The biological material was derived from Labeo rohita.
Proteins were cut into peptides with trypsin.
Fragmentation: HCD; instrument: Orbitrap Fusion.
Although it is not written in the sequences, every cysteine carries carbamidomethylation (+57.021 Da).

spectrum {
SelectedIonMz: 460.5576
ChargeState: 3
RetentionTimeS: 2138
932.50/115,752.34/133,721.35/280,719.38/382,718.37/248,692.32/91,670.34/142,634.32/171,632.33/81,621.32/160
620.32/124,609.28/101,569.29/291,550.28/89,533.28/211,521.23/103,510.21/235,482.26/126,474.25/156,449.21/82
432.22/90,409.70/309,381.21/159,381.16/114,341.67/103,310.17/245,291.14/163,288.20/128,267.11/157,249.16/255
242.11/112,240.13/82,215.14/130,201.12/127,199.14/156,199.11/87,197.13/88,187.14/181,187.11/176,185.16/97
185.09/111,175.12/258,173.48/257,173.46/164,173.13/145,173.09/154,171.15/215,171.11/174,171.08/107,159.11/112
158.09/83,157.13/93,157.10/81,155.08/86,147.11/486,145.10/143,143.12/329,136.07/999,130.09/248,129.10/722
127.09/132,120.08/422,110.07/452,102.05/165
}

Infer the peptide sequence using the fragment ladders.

For precursor m/z 460.5576 and charge 3+: neutral mass 1378.651 Da.

y series from the C-terminal end, starting value H2O + H+ (19.018):
y1 147.11: +128.09 = K
y2 310.17: +163.06 = Y
y3 381.21: +71.04 = A
y4 482.26: +101.05 = T
y5 569.29: +87.03 = S
y6 670.34: +101.05 = T
From the final y ion to the whole peptide (MH+): 709.32 = a stretch of undetermined residues

Stepping through the b ions from the N-terminus, beginning from a proton (1.007):
b ion 381.16: +380.15 = a stretch of undetermined residues
b ion 510.21: +129.05 = E
b ion 609.28: +99.07 = V

Joining the ladders at b 609.28 and y 670.34: 101.05 = T

Together the steps give [gap 380.15]EVTTSTAYK, with each open stretch written as its mass.

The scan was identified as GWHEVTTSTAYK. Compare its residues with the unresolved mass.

380.15 = GWH (calculated 380.160)
Whole peptide: calculated 1378.652 Da, measured 1378.651.

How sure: 99%
Annotation: 147.11 -> y1 | 310.17 -> y2 | 381.21 -> y3 | 482.26 -> y4 | 569.29 -> y5 | 670.34 -> y6 | 381.16 -> b3 | 510.21 -> b4 | 609.28 -> b5 | 129.10 -> y1-H2O | 130.09 -> y1-NH3 | 102.05 -> imm E | 110.07 -> imm H | 136.07 -> imm Y